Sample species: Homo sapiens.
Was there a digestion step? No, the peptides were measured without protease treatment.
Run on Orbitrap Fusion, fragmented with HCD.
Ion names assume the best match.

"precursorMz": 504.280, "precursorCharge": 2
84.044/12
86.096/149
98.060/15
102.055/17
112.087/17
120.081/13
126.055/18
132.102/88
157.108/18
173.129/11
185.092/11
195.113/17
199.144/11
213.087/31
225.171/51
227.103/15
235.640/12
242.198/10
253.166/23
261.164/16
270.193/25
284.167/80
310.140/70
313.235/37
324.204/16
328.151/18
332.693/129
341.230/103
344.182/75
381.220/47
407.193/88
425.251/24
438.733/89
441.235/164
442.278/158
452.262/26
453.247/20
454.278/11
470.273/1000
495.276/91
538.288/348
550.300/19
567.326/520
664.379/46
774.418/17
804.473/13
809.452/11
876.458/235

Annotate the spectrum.
immonium E-H2O 84.04, immonium L/I 86.10, immonium E 102.06, immonium R-NH3 112.09, y1 132.10, int PD-CO 185.09, int PP 195.11, int PD 213.09, int EP 227.10, b4 2+ 235.64, a2 242.20, b2-NH3 253.17, b2 270.19, b5 2+ 284.17, int PPD 310.14, a3 313.24, b3-NH3 324.20, b6 2+ 332.69, b3 341.23, y3 344.18, b7 2+ 381.22, int PPPD 407.19, b8 2+ 438.73, y4 441.24, a4 442.28, b4-H2O 452.26, b4-NH3 453.25, b4 470.27, prec-H2O 2+ 495.28, y5 538.29, b5-NH3 550.30, b5 567.33, b6 664.38, b8 876.46

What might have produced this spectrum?
RLAEPPPDL
Match confidence: 99%

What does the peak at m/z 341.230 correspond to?
Peak m/z 341.230 -> b3: the first 3 residues (RLA), charge 1+.

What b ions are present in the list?
b2, b3, b4, b5, b6, b7 and b8.